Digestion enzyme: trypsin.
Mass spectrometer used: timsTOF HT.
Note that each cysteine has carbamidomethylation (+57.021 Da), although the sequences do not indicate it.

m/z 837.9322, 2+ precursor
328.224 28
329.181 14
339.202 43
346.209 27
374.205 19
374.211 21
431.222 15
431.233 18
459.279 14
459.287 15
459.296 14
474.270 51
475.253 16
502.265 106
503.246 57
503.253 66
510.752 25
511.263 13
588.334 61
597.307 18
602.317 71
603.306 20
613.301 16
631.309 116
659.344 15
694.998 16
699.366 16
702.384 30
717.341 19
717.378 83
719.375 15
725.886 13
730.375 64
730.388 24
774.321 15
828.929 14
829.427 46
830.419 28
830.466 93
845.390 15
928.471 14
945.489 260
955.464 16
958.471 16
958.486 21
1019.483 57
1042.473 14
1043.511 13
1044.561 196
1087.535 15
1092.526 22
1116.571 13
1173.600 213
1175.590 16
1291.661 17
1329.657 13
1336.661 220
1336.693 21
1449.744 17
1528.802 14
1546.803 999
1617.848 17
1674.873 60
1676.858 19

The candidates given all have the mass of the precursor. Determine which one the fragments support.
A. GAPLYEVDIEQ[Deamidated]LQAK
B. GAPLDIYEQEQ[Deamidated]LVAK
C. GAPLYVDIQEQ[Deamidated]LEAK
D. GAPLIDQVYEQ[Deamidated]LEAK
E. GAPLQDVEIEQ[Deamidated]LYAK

Best fit: A

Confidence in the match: high, 99%
Peak assignments: y3 346.21, y4 459.30, y5 588.33, y6 717.38, y7 830.47, y8 945.49, y9 1044.56, y10 1173.60, y11 1336.66, y12 1449.74, y13 1546.80, y14 1617.85, b4 339.20, b5 502.27, b6 631.31, b7 730.38, b8 845.39, b9 958.49, b10 1087.54, b12 1329.66, y3-NH3 329.18, y6-H2O 699.37, y8-NH3 928.47, y13-H2O 1528.80, b6-H2O 613.30, a5 474.27, a7 702.38, parent-H2O++ 828.93, parent-NH3++ 829.43, internal PLY 374.21, internal PLYE 503.25, internal PLYEV 602.32, internal PLYEVD 717.34